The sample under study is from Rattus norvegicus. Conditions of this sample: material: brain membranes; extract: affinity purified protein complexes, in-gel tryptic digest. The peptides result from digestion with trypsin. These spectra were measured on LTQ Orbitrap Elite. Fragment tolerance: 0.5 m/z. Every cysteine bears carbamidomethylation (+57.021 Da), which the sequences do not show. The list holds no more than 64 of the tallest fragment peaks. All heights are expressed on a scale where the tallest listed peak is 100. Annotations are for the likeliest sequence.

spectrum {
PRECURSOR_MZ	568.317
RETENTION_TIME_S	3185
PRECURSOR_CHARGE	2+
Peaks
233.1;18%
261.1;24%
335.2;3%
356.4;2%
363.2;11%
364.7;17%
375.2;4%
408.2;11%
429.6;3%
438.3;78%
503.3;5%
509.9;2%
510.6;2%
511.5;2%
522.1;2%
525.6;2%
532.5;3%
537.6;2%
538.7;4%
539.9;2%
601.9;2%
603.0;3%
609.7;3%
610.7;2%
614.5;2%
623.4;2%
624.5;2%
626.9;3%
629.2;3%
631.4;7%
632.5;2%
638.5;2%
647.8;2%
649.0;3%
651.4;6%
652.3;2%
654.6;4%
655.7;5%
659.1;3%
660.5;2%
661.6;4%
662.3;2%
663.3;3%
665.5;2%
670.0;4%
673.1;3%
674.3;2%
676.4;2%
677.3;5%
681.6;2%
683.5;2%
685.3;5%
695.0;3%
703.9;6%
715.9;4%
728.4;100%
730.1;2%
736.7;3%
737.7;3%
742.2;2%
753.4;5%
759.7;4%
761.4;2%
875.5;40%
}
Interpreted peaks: 375.2: y3+ +SLR, 503.3: y4+ +Q, 631.4: y5+ +Q, 728.4: y6+ +P, 364.7: y6++, 875.5: y7+ +F, 438.3: y7++, 261.1: b2+ +FL, 408.2: b3+ +F, 761.4: b6+ +PQQ, 233.1: a2+, 632.5: y5+ iso1
ID: FLFPQQSLR
Probability: 99%
Modifications: none | Calculated mass: 1134.6186 Da | Bonds covered: 5 of 8 | Species: Rattus norvegicus | Measured neutral mass: 1134.619 Da | Residues the ladder does not order: F1-L2, S7-R9